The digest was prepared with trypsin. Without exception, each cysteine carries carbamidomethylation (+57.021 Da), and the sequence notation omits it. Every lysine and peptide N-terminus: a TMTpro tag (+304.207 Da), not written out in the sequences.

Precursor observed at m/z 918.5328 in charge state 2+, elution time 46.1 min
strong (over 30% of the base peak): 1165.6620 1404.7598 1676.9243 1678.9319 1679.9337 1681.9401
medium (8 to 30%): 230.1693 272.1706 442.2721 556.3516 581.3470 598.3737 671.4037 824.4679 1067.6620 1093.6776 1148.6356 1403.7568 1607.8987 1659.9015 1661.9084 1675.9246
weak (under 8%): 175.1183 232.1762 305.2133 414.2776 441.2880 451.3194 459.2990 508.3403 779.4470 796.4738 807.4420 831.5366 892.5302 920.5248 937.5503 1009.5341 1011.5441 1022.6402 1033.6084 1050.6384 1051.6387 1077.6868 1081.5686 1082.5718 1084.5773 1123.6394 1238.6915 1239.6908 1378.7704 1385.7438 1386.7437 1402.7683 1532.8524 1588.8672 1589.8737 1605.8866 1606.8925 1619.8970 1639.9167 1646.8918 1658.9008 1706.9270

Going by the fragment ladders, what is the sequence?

Precursor: m/z 918.5328; charge: 2+; neutral mass: 1835.051 Da.

The y series goes from the C-terminus, and its starting value is water plus a proton (19.018):
y1 451.3194: +432.3016 = K(+304.21)
y2 508.3403: +57.0209 = G
y3 671.4037: +163.0634 = Y
y(n) 1238.6915: +567.2878 = a gap (residues unknown)
Remaining mass between the last y ion and MH+: 597.37 = possibly H + R, after taking off the terminal +304.21 (order not shown)

From a start of one proton (1.007), the b ions read from the N-terminal end:
b1 442.2721: +441.2648 = H with the terminal +304.21
b2 598.3737: +156.1016 = R
b4 824.4679: +226.0942 = possibly E + P (order not shown)
b5 937.5503: +113.0824 = L/I
b6 1050.6384: +113.0881 = L/I
b7 1165.6620: +115.0236 = D
b9 1385.7438: +220.0818 = possibly G + Y (order not shown)
Gap between the last b ion and the whole peptide (MH+, less water): 432.30 = K(+304.21)

That gives HR<gap 226.0942>LLDYGK; these steps do not settle the rest. Read L as L or I.

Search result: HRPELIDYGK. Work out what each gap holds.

226.0942 Da is PE, whose residues add up to 226.095.
The peptide's calculated mass is 1835.055 Da.

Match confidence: very strong, 99%
Assignments: 1165.66 [b7]; 581.35 [b2-NH3]; 824.47 [b4]; 598.37 [b2]; 1148.64 [b7-NH3]; 442.27 [b1]; 671.40 [y3]; 807.44 [b4-NH3]; 414.28 [a1]; 305.21 [whole tag]; 796.47 [a4]; 1022.64 [a6]; 920.52 [b5-NH3]; 1386.74 [b9 iso1]; 451.32 [y1]; 1239.69 [y8 iso1]; 508.34 [y2]; 1033.61 [b6-NH3]; 1238.69 [y8]; 1051.64 [b6 iso1]; 1385.74 [b9]; 1050.64 [b6]; 937.55 [b5]; 1123.64 [y7-H2O]